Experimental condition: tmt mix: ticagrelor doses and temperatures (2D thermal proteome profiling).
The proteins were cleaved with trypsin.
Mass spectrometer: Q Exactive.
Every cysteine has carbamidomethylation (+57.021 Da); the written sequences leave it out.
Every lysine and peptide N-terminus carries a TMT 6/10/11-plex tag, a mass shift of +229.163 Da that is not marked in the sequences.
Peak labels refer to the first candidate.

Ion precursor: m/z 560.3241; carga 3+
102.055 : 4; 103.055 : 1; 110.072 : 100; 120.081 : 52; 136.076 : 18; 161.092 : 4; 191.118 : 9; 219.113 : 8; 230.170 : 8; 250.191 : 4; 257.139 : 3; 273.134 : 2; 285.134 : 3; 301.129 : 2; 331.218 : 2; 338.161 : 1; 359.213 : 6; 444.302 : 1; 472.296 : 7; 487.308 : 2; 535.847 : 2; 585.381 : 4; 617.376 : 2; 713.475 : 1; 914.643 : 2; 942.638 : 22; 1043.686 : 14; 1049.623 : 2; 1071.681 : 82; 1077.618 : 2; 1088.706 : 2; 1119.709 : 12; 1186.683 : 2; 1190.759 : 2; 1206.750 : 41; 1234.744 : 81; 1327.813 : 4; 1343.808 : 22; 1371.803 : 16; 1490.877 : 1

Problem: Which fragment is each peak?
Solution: 161.092 y(2), 359.213 b(1), 472.296 b(2), 585.381 b(3), 942.638 b(4), 1071.681 b(5), 1234.744 b(6), 1371.803 b(7), 331.218 a(1), 444.302 a(2), 914.643 a(4), 1043.686 a(5), 1206.750 a(6), 1343.808 a(7), 191.118 int. FA-28, 219.113 int. FA, 257.139 int. HF-28, 273.134 int. YH-28, 285.134 int. HF, 301.129 int. YH, 487.308 int. KE, 713.475 int. ILKE, 102.055 immonium E, 110.072 immonium H, 120.081 immonium F, 136.076 immonium Y, 230.170 whole tag

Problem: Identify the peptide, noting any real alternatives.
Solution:
* EILKEYHFAA | 99%

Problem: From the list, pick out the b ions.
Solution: b1, b2, b3, b4, b5, b6 and b7.